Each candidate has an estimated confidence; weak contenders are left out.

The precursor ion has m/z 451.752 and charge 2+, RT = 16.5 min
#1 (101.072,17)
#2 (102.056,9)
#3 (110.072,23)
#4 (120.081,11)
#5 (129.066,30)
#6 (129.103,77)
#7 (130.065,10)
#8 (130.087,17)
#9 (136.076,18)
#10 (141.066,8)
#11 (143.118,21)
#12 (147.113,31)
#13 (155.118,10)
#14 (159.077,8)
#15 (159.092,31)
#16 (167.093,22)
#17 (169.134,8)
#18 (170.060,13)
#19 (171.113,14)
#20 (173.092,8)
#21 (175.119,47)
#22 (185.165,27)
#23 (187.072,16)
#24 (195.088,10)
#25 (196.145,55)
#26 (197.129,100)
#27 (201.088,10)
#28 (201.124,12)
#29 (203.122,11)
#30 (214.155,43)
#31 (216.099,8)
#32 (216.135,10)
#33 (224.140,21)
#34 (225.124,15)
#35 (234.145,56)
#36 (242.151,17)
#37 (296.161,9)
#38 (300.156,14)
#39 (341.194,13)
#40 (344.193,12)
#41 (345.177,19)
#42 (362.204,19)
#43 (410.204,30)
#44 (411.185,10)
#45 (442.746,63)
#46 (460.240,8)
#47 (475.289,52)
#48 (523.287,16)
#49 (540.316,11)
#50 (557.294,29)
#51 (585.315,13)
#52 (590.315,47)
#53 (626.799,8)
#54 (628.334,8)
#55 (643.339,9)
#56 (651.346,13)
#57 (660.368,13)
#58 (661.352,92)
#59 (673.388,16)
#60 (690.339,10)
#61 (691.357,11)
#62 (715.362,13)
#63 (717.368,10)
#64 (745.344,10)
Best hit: QIADLQSK
ID confidence: very high, 99%
Also possible: -
Modified residues: none
Chemical formula: C38H67N11O14
Calculated monoisotopic mass: 901.4869 Da
Matched intensity: 52%
Order not shown by the fragments: Q1-I2
Annotation:
mz,ion
101.072,a1
129.103,y1-H2O
130.087,y1-NH3
147.113,y1
159.077,internal-AD-CO
187.072,internal-AD
214.155,a2
216.099,internal-QS
216.135,y2-H2O
224.140,b2-H2O
225.124,b2-NH3
234.145,y2
242.151,b2
296.161,b3-NH3
300.156,internal-IAD
344.193,y3-H2O
345.177,y3-NH3
362.204,y3
410.204,b4-H2O
411.185,b4-NH3
442.746,parent-H2O++
475.289,y4
523.287,b5-H2O
590.315,y5
643.339,y6-H2O
651.346,b6-H2O
661.352,y6

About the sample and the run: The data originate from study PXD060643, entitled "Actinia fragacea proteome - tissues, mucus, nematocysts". The biological source of the sample is Actinia fragacea. The sample: extract: SDT buffer protein extract, trypsin digest. Proteolysis: trypsin. Spectra were acquired by HCD fragmentation; the instrument was Q Exactive HF.